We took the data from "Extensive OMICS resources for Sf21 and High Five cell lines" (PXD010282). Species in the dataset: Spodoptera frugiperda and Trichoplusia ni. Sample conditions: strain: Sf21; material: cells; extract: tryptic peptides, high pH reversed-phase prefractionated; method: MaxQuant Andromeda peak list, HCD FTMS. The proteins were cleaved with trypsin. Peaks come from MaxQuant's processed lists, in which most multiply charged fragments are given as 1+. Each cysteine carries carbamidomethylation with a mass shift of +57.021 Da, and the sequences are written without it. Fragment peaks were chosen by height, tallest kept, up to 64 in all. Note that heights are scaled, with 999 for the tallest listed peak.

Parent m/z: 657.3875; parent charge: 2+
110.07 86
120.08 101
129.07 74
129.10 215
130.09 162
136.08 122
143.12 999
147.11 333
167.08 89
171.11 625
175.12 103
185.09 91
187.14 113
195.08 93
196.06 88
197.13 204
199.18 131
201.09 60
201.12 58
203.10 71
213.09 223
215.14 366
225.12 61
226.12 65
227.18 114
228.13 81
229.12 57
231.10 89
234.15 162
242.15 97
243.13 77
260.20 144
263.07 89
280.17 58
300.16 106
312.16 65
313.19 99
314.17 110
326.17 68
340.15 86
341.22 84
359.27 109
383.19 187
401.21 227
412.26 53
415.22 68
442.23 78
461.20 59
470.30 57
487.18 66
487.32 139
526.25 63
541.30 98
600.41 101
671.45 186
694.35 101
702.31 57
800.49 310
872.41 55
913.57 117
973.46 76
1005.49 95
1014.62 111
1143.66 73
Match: AVETIEAIQVIK
Probability correct: 0.99
Could also be: nothing close
Modified residues: none
Elemental formula: C59H104N14O19
Calculated mass: 1312.7602 Da
Mass error: +0.2 ppm
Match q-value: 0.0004
Stretches of unproven order: A1-V2
Fragment ions:
ion	m/z
y1-H2O	129.10
y1-NH3	130.09
a2	143.12
y1	147.11
b2	171.11
internal-TI-CO	187.14
internal-TI-H2O	197.13
internal-EA	201.09
internal-VE-CO	201.12
internal-ET-CO	203.10
internal-ET-H2O	213.09
internal-TI	215.14
internal-IE-H2O	225.12
internal-QV	228.13
internal-VE	229.12
internal-ET	231.10
internal-IQ	242.15
internal-IE	243.13
y2	260.20
b3	300.16
internal-AIQ	313.19
internal-IEA	314.17
internal-IQV	341.22
y3	359.27
b4-H2O	383.19
internal-AIQV	412.26
internal-TIEA	415.22
internal-EAIQ	442.23
y4-NH3	470.30
y4	487.32
y5	600.41
y6	671.45
y7	800.49
y8	913.57
y9	1014.62
y10	1143.66